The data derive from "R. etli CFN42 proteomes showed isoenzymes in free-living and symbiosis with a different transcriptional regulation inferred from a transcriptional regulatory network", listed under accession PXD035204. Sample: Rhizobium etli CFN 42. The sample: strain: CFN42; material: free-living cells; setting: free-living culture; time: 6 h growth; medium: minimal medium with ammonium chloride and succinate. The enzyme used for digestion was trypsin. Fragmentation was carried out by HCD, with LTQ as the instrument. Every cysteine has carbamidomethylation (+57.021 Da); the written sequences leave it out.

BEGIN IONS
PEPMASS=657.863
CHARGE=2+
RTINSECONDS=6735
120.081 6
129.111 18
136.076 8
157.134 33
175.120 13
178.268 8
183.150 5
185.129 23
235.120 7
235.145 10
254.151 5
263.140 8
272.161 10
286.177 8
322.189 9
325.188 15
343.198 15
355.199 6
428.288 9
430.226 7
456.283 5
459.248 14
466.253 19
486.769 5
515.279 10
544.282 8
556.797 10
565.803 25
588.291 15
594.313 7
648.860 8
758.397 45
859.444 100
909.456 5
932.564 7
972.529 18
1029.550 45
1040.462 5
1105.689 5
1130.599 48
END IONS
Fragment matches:
m/z 120.081: Imm-F
m/z 157.134: a2
m/z 175.120: y1
m/z 185.129: b2
m/z 254.151: internal LTG-H2O
m/z 272.161: internal LTG
m/z 286.177: b3
m/z 322.189: y2
m/z 325.188: b4-H2O
m/z 343.198: b4
m/z 428.288: a5
m/z 430.226: y7++
m/z 456.283: b5
m/z 459.248: y3
m/z 486.769: y8++
m/z 515.279: y9++
m/z 556.797: y10-H2O++
m/z 565.803: y10++
m/z 588.291: y4
m/z 648.860: p-H2O++
m/z 758.397: y6
m/z 859.444: y7
m/z 972.529: y8
m/z 1029.550: y9
m/z 1130.599: y10
Proposed peptide: ALTGLTVAEHFR [0.99]
Modified residues: none
Calculated monoisotopic mass: 1313.7092 Da
Matched intensity: 80%
From protein: ATP synthase subunit beta (atpD, Q2K3H0)
Stretches of unproven order: A1-L2, V7-A8